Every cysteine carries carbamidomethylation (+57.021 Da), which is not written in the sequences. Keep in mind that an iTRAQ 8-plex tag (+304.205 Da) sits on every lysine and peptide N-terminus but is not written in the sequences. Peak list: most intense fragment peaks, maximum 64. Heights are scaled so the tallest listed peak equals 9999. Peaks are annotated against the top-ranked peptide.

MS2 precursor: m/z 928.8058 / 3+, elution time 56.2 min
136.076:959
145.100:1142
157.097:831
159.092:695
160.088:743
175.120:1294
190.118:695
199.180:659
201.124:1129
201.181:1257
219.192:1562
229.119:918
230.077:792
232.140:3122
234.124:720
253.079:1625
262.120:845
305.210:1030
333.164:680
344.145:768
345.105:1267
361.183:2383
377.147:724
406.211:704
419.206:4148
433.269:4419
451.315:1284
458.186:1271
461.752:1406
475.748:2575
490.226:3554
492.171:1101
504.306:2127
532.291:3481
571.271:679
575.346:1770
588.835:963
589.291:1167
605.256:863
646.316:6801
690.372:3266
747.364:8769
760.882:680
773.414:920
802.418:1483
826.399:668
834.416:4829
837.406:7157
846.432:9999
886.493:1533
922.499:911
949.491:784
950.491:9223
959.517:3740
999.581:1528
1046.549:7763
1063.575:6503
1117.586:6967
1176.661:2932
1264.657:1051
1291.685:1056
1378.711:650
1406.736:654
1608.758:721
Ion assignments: 175.120: y1, 232.140: y2, 361.183: y3, 490.226: y4, 589.291: y5, 646.316: y6, 747.364: y7, 846.432: y8, 959.517: y9, 1046.549: y10, 1117.586: y11, 1264.657: y12, 1608.758: y15, 433.269: b1, 504.306: b2, 575.346: b3, 690.372: b4, 837.406: b5, 950.491: b6, 1063.575: b7, 1176.661: b8, 1291.685: b9, 773.414: b5-CH4SO, 886.493: b6-CH4SO, 999.581: b7-CH4SO, 922.499: a6, 157.097: int. GV, 201.124: int. SI, 229.119: int. LD, 230.077: int. DN, 234.124: int. NF-CO, 262.120: int. NF, 344.145: int. LDD, 345.105: int. DDN, 377.147: int. DNF, 458.186: int. LDDN, 492.171: int. DDNF
Candidate: QAADM[Oxidation]ILLDDNFASIVTGVEEGR
Confidence: 99%
Competing matches: n/a
Modifications: oxidation on M5
Elemental formula: C112[13C]7H194N31[15N]O42S
Theoretical neutral mass: 2783.3954 Da
Bonds covered: 21 of 22
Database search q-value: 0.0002

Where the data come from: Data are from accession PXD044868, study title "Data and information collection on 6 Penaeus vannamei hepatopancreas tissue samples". organism=Penaeus vannamei. Conditions of this sample: material: hepatopancreas; treatment: white spot syndrome virus infection; time: 12 h post infection. The digestion used trypsin. For these measurements the instrument was Q Exactive HF.